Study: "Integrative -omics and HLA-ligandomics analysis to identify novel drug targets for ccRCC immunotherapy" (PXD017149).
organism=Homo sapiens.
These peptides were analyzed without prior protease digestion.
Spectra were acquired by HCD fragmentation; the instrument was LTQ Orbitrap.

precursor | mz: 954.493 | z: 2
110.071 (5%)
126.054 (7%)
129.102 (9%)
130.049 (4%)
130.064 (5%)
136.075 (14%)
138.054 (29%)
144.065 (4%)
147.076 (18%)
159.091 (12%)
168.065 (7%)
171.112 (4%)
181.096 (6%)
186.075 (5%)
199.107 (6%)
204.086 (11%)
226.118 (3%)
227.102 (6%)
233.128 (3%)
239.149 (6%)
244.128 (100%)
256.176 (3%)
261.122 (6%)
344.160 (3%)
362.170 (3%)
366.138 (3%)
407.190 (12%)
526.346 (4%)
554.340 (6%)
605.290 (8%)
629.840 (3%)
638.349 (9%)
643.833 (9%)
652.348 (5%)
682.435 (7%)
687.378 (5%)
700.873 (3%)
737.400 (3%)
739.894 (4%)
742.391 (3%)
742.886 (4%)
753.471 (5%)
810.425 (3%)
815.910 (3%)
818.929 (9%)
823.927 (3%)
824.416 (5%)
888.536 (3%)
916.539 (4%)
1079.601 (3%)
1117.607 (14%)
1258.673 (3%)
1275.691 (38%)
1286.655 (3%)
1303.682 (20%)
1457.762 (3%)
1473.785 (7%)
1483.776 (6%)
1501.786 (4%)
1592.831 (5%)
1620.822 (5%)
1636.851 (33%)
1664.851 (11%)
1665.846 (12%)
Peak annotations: y1 147.08 | y2 244.13 | y3 407.19 | y5 605.29 | b2 256.18 | b5 554.34 | b6 682.44 | b7 753.47 | b8 916.54 | b10 1117.61 | b11 1303.68 | b11++ 652.35 | b12++ 700.87 | b13 1501.79 | b14 1664.85 | y1-NH3 130.05 | y2-H2O 226.12 | y2-NH3 227.10 | b2-NH3 239.15 | b11-NH3 1286.66 | b11-NH3++ 643.83 | b13-H2O 1483.78 | b13-H2O++ 742.39 | b13-NH3++ 742.89 | b14-H2O++ 823.93 | b14-NH3++ 824.42 | a5 526.35 | a8 888.54 | a11 1275.69 | a13 1473.79 | a14 1636.85 | int. GL 171.11 | int. PT-H2O 181.10 | int. PT 199.11 | int. YP-CO 233.13 | int. YP 261.12 | int. PTY-H2O 344.16 | int. PTY 362.17 | imm(Y) 136.08 | imm(W) 159.09 | b14 iso1 1665.85
Best hit: VRQGLKAYSNWPTYPQ
Conf.: almost certain
Modified residues: none
Molecular formula: C88H130N24O24
Theoretical neutral mass: 1906.9690 Da
Intensity explained: 75%
Source protein: Glutaredoxin-3 (GLRX3, O76003)
Species: Homo sapiens
Precursor neutral mass: 1906.971 Da
Residues whose order the peaks leave open: V1-R2, Q3-L5, S9-N10